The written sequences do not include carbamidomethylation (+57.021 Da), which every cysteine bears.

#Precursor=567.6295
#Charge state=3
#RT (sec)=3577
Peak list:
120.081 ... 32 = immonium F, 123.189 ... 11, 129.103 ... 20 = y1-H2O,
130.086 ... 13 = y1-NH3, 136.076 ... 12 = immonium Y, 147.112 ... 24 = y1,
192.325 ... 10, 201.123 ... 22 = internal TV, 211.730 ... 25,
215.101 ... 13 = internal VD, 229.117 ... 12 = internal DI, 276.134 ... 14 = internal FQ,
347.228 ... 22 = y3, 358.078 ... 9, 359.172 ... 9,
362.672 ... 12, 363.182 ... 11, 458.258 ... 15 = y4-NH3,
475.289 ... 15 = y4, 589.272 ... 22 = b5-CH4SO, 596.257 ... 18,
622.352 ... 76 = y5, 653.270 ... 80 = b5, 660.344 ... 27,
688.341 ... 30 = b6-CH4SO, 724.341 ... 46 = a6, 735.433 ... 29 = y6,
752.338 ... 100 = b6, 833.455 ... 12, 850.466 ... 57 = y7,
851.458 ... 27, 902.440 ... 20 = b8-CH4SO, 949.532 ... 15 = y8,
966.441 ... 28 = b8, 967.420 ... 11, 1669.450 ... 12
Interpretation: M(ox)RYEGVVDIFQTVK, 0.99
Modifications: oxidation on M1 | Precursor error: +3.7 ppm | Bonds covered: 8 of 13 | Measured neutral mass: 1699.867 Da | Order not shown by the fragments: M1-G5, T12-V13

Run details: Species in the dataset: Mus musculus and Rattus norvegicus. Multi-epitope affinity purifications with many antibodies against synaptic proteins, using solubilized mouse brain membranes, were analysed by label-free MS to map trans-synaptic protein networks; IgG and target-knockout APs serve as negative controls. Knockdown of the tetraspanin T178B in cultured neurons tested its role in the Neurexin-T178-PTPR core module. Cleavage enzyme: trypsin.